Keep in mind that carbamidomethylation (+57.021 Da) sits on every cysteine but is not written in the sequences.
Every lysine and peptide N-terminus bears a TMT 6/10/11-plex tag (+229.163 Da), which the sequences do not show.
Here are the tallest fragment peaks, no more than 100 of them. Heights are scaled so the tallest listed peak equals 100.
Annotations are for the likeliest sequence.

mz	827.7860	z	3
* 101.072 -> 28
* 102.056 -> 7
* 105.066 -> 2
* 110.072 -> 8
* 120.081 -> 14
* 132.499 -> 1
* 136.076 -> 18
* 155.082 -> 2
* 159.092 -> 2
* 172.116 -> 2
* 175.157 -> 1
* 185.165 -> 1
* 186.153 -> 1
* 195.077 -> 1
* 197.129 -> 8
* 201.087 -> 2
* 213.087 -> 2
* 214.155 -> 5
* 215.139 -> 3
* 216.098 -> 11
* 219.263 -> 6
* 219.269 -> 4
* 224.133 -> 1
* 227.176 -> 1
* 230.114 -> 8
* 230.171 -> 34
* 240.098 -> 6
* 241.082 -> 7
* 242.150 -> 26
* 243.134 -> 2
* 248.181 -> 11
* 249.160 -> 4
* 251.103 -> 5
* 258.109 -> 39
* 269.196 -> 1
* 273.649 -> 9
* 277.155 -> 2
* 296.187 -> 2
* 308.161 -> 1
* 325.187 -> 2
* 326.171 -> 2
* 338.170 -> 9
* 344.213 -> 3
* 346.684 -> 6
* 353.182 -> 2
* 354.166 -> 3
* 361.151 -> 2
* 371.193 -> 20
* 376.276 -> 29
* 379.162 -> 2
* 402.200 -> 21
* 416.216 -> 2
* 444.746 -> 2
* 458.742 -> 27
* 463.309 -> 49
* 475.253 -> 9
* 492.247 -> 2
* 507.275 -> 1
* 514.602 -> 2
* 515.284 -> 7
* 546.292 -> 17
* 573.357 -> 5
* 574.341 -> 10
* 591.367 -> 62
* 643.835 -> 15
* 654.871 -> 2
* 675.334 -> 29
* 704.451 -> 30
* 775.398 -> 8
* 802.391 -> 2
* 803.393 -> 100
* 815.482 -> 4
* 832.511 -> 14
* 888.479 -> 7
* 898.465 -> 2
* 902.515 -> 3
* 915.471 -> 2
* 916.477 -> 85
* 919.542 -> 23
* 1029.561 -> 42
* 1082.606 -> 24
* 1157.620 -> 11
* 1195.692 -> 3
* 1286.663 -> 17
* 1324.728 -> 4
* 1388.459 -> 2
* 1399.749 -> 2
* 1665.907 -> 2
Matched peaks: 101.072: Imm-Q; 102.056: Imm-E; 136.076: Imm-Y; 201.087: int AE; 214.155: int QI-CO; 215.139: int EI-CO; 216.098: int SQ; 227.176: int II; 230.114: int EQ-CO; 230.171: tag ion; 240.098: int EQ-H2O; 242.150: int QI; 243.134: int EI; 249.160: int IY-CO; 251.103: int YS; 258.109: int EQ; 277.155: int IY; 296.187: y3^2+; 344.213: b1; 353.182: int EQI-H2O; 361.151: int YSQ-H2O; 371.193: int EQI; 376.276: y1; 379.162: int YSQ; 463.309: y2; 475.253: b2; 492.247: int IYSQ; 546.292: b3; 573.357: y3-H2O; 574.341: y3-NH3; 591.367: y3; 675.334: b4; 704.451: y4; 775.398: a5; 803.393: b5; 815.482: y5-NH3; 832.511: y5; 888.479: a6; 898.465: b6-H2O; 902.515: y6-NH3; 916.477: b6; 919.542: y6; 1029.561: b7; 1082.606: y7; 1157.620: b8; 1195.692: y8; 1286.663: b9; 1324.728: y9; 1399.749: b10
Top candidate: NMAEQIIQEIYSQIQSK
Estimated probability: 99%
Competing matches: none in contention
PTMs: only the fixed ones
Chemical formula: C103[13C]8H183N25[15N]2O34S
Monoisotopic mass: 2480.3351 Da
Error: +0.4 ppm
Bonds covered: 16 of 16
Protein: Transketolase (TKT, P29401)
Organism: Homo sapiens
Observed mass: 2480.336 Da
Order not fixed by the main ion series: none

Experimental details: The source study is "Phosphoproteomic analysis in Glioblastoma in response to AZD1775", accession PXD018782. The origin of the sample is Homo sapiens. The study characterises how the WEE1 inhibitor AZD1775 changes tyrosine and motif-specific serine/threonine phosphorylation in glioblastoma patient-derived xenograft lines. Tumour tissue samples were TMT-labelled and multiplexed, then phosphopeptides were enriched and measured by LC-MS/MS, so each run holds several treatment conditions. Protease used: trypsin. Fragmentation mode: HCD.